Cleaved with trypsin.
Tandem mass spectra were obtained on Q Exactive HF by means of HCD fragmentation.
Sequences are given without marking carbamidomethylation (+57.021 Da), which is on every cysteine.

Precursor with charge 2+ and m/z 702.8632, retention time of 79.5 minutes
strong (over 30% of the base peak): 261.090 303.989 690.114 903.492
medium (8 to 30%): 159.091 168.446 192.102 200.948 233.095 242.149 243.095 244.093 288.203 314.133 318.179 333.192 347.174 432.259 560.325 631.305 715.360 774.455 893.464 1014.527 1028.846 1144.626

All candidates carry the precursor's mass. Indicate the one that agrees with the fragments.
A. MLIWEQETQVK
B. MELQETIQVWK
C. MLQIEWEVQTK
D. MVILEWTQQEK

Option B.

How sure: 99%
Ions assigned:
333.19 y2
432.26 y3
560.33 y4
774.46 y6
903.49 y7
1144.63 y9
261.09 b2
1014.53 y8-NH3
233.10 a2
242.15 int LQ
159.09 imm(W)